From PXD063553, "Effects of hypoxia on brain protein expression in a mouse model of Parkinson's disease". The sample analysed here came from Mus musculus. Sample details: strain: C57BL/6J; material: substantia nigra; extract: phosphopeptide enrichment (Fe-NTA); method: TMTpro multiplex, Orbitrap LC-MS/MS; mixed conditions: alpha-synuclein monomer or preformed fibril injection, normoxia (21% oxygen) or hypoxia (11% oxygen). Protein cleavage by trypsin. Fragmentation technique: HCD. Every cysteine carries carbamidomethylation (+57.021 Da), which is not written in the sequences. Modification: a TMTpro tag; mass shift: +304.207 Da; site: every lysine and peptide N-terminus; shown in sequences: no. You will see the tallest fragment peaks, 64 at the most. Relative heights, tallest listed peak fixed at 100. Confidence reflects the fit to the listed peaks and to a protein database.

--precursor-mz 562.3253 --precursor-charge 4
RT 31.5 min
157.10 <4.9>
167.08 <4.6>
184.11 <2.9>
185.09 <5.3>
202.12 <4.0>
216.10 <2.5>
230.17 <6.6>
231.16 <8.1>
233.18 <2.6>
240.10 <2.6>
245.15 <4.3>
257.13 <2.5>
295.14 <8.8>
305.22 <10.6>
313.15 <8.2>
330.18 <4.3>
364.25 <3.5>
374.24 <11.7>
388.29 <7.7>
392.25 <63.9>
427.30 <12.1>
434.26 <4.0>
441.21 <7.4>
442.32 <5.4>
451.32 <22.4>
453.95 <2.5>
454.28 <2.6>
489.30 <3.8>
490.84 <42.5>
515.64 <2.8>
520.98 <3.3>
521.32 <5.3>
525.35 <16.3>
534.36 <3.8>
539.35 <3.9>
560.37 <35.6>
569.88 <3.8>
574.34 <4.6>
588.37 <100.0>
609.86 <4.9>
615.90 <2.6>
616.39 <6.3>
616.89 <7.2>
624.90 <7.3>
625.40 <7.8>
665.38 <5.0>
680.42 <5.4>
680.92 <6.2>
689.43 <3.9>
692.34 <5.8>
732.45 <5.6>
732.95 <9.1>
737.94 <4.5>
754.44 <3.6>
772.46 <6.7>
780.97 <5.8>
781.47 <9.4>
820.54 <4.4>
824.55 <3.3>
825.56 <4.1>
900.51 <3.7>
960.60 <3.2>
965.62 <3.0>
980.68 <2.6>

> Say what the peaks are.
157.10 (internal PS-CO), 167.08 (internal PS-H2O), 185.09 (internal PS), 216.10 (internal SQ), 257.13 (internal QQ), 295.14 (internal PSQ-H2O), 305.22 (cleaved tag), 313.15 (internal PSQ), 364.25 (a1), 392.25 (b1), 441.21 (internal PSQQ), 442.32 (y2++), 451.32 (y1), 489.30 (b2), 490.84 (y3++), 525.35 (y4-H3PO4++), 560.37 (a3), 574.34 (y4++), 588.37 (b3), 609.86 (y5++), 624.90 (y6-H3PO4++), 625.40 (y6-H3PO4++ isotope), 665.38 (y6-NH3++), 732.45 (y8-H3PO4++), 732.95 (y8-H3PO4++ isotope), 754.44 (b5-H2O), 772.46 (b5), 780.97 (y9-H3PO4++), 781.47 (y9-H3PO4++ isotope), 900.51 (b6), 980.68 (y3)

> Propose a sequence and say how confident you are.
* SPVPSQQAS(+79.97)PKK 99%

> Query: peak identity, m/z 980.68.
Peak m/z 980.68 -> y3: the last 3 residues (PKK), charge 1+.

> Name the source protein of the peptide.
Protein piccolo (Pclo, Q9QYX7), residues 617 to 628.

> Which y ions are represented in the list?
y1, y2, y3, y4 and y5.

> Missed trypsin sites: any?
n = 1; after K11.